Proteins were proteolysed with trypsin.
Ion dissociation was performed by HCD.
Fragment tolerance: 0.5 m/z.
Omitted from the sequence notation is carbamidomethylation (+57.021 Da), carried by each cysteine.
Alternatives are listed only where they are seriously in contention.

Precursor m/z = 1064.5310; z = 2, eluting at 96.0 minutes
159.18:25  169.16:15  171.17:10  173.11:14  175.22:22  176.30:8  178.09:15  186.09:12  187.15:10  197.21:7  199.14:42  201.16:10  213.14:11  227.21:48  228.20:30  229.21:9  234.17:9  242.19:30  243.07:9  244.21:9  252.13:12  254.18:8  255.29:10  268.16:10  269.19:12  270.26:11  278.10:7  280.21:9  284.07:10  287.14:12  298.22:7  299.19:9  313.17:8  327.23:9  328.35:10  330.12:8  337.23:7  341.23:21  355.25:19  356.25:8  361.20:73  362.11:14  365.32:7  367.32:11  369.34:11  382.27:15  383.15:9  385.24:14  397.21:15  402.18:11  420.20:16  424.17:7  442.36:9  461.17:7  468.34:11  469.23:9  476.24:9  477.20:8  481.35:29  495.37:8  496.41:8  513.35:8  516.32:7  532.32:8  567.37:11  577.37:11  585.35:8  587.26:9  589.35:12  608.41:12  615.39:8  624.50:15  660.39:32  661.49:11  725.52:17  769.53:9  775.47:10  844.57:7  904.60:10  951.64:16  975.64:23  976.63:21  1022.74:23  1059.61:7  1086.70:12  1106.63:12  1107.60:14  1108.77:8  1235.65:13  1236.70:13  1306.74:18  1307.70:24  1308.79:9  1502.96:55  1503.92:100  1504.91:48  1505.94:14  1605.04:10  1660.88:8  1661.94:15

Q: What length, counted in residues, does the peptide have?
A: 20 residues.

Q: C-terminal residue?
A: Arginine, symbol R.

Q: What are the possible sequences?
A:
- ILLQGTPVAEMAEDAIDGER [fairly high, 95%]

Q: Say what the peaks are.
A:
y1+	175.22
a2+	199.14
b2+	227.21
y2-NH3+	287.14
y3+	361.20
y3+ 13C	362.11
b4+	468.34
y4+	476.24
y5+	589.35
b6-H2O+	608.41
y6+	660.39
y6+ 13C	661.49
y7+	775.47
y8+	904.60
y18++	951.64
y9+	975.64
b10+	1022.74
y10+	1106.63
y11+	1235.65
y12+	1306.74
y14+	1502.96
y16+	1660.88

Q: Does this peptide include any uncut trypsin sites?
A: Zero missed sites.

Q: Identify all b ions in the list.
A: b2, b4 and b10.

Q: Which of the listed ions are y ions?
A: y1, y3, y4, y5, y6, y7, y8, y9, y10, y11, y12, y14, y16 and y18.

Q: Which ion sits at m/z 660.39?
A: The ion y6+ gives the peak at m/z 660.39; it corresponds to the last 6 residues (AIDGER), charge 1+.